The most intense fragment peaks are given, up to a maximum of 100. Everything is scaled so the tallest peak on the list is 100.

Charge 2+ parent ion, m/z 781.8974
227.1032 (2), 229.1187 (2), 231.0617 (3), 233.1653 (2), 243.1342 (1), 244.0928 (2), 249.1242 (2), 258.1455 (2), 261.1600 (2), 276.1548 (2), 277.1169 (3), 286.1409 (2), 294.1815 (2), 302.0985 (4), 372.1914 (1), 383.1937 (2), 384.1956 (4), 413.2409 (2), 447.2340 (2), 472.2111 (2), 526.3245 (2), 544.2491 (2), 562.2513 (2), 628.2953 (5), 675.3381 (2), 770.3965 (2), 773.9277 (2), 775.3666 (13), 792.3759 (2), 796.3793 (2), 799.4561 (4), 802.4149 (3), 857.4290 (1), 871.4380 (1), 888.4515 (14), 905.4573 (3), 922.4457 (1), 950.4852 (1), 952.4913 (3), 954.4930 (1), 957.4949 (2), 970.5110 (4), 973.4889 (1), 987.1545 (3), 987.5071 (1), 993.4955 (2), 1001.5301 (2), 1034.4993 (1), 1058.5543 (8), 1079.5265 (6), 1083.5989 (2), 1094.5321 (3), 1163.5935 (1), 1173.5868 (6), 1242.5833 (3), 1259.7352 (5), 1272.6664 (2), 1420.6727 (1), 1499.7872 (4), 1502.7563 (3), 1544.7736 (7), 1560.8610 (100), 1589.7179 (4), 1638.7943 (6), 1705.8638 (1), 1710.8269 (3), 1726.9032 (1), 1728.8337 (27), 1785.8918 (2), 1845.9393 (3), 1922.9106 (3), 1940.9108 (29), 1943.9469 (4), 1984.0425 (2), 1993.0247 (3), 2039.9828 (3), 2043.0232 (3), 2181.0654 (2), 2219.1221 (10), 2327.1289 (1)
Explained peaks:
472.2111	y3
628.2953	y5
775.3666	y6
888.4515	y7
1001.5301	y8
1058.5543	y9
1173.5868	y10
277.1169	b2
562.2513	b5
675.3381	b6
871.4380	y7-NH3
372.1914	b3-H2O
544.2491	b5-H2O
770.3965	b7-H2O
249.1242	a2
What it could be:
- EFLDGIIFGVC[+57.0215]HR: 90%
PTMs: carbamidomethylation on C11; Calculated monoisotopic mass: 1561.7711 Da; Bond coverage: 8 of 12; From protein: Tudor domain-containing protein (NEMVEDRAFT_v1g245679, A7SJJ0); Protein's organism: Nematostella vectensis; Order not fixed by the main ion series: E1-F2, G9-V10, C11-R13

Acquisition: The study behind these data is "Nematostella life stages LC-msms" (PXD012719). The sample comes from Nematostella vectensis. Enzyme: trypsin. Mass spectrometer: Q Exactive. Fragments with a clear isotope pattern were recalculated as singly charged ions.